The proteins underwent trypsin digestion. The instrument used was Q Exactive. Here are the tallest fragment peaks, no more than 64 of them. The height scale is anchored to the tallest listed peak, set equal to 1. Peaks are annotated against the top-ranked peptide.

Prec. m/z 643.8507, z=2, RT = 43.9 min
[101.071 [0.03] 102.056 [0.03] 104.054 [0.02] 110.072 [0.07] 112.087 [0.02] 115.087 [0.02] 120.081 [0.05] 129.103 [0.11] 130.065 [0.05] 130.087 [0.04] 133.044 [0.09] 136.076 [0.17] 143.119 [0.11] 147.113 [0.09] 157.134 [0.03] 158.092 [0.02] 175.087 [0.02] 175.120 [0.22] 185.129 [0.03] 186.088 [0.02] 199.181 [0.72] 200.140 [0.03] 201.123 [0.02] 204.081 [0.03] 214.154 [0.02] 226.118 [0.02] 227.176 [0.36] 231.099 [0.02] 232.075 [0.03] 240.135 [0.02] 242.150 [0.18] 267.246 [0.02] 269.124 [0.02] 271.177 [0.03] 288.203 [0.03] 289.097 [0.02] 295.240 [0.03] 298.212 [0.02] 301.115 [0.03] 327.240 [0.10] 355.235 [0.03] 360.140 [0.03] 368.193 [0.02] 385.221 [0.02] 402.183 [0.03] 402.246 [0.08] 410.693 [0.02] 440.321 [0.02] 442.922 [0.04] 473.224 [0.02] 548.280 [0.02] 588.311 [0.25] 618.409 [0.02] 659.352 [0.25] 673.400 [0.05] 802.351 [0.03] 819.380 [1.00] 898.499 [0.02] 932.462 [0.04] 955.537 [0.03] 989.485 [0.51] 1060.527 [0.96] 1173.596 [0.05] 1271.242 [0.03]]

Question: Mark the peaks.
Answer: 175.12 (y1 +R) | 288.20 (y2 +I) | 402.25 (y3 +N) | 588.31 (y5 +GE) | 659.35 (y6 +A) | 819.38 (y7 +C(cam)) | 932.46 (y8 +I) | 989.49 (y9 +G) | 1060.53 (y10 +A) | 1173.60 (y11 +L) | 227.18 (b2 +IL) | 298.21 (b3 +A) | 355.24 (b4 +G) | 158.09 (y1-NH3) | 271.18 (y2-NH3) | 385.22 (y3-NH3) | 802.35 (y7-NH3) | 199.18 (a2) | 327.24 (a4) | 157.13 (internal-LA-CO) | 185.13 (internal-LA) | 204.08 (internal-C(cam)A-CO) | 232.08 (internal-C(cam)A) | 242.15 (internal-LAG) | 289.10 (internal-C(cam)AG) | 301.12 (internal-GEN) | 402.18 (internal-AGIC(cam)) | 102.06 (imm E) | 112.09 (imm R-NH3) | 133.04 (imm C(cam))

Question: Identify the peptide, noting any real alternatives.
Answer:
1. ILAGIC(cam)AGENIR: 0.99

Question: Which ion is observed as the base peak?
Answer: For m/z 819.380, the assignment is y7: the last 7 residues (CAGENIR), charge 1+.

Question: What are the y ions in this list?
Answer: y1, y2, y3, y5, y6, y7, y8, y9, y10 and y11.